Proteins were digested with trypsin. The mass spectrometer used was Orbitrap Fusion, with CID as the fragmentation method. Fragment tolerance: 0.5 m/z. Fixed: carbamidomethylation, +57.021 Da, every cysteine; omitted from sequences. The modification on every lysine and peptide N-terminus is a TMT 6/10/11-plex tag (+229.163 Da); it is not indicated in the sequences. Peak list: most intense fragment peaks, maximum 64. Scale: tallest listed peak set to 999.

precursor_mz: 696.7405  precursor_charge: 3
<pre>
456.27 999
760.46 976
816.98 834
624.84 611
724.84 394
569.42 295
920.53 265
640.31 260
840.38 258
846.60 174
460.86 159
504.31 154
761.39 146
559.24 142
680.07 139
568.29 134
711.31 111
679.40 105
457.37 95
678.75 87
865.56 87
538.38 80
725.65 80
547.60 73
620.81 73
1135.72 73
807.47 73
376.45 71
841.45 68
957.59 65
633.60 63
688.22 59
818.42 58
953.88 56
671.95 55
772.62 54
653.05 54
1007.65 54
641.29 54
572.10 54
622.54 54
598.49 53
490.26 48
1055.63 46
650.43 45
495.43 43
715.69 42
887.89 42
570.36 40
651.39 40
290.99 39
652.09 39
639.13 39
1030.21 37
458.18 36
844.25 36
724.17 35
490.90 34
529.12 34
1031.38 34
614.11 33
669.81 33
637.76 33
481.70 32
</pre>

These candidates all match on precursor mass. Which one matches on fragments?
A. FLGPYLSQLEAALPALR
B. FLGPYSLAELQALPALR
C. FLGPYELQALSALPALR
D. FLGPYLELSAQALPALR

Candidate A.

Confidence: confident
Peak labels: y4 456.27, y5 569.42, y6 640.31, y7 711.31, y8 840.38, b2 490.26, b5 807.47, b6 920.53, b6²⁺ 460.86, b7 1007.65, b7²⁺ 504.31, b8 1135.72, b8²⁺ 568.29, b9²⁺ 624.84, b11²⁺ 724.84, b12²⁺ 760.46, b13²⁺ 816.98, b14²⁺ 865.56, b16²⁺ 957.59, b8-H2O²⁺ 559.24, y4 M+1 457.37, y5 M+1 570.36, y8 M+1 841.45